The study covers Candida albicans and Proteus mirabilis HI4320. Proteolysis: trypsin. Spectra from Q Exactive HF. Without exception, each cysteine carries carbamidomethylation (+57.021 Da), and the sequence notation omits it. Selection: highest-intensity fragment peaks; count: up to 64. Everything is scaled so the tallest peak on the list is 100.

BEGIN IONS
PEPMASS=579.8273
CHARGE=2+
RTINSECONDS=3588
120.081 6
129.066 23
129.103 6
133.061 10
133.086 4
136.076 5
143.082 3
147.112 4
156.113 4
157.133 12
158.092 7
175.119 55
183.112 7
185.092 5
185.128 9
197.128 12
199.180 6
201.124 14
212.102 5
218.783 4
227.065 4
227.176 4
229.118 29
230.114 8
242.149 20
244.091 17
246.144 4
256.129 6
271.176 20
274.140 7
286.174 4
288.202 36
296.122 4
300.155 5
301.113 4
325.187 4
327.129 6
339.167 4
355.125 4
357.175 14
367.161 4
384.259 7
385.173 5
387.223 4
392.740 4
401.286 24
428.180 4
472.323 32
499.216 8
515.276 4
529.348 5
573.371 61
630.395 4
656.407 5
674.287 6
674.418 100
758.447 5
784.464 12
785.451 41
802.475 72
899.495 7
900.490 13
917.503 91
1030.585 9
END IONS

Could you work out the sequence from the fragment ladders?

The precursor sits at m/z 579.8273 with charge 2+, so the neutral mass is 1157.640 Da.

y series, read from the C-terminus, beginning at water plus a proton (19.018):
y1 175.119: +156.101 = R
y2 288.202: +113.083 = L/I
y3 401.286: +113.084 = L/I
y4 472.323: +71.037 = A
y5 573.371: +101.048 = T
y6 674.418: +101.047 = T
y7 802.475: +128.057 = Q
y8 917.503: +115.028 = D
y9 1030.585: +113.082 = L/I
What remains between the final y ion and the whole peptide (MH+)? 128.06 = perhaps Q, or A + G (order unknown)

b series | from N-terminus | start H+ (1.007):
b? 129.066: +128.059 = perhaps Q, or A + G (order unknown)
b? 242.149: +113.083 = L/I
b? 357.175: +115.026 = D

These steps get as far as [128.059 Da]LDQTTALLR, leaving the gaps open. L stands for leucine or isoleucine, which have the same mass.

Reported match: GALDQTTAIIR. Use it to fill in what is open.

128.059: GA, 128.059 by calculation
The whole peptide comes to 1157.640 Da, against 1157.640 measured.

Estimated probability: 0.99
Peak annotations:
- y6, 674.418
- y8, 917.503
- y7, 802.475
- y5, 573.371
- y1, 175.119
- y7-NH3, 785.451
- y2, 288.202
- y4, 472.323
- int(LD), 229.118
- y3, 401.286
- b2, 129.066
- b3, 242.149
- y2-NH3, 271.176
- int(DQ), 244.091
- int(LD-CO), 201.124
- b4, 357.175
- int(AL-CO), 157.133
- y7-H2O, 784.464
- int(AL), 185.128
- y9, 1030.585
- int(QT), 230.114
- y1-NH3, 158.092
- y8-H2O, 899.495
- y3-NH3, 384.259
- int(TTA), 274.140
- int(TTA-H2O), 256.129
- int(II-CO), 199.180
- int(QT-H2O), 212.102
- y6-H2O, 656.407
- int(ALD), 300.155
- int(II), 227.176
- y7-H2O++, 392.740
- int(TAI), 286.174
- int(TTAI), 387.223
- b4-H2O, 339.167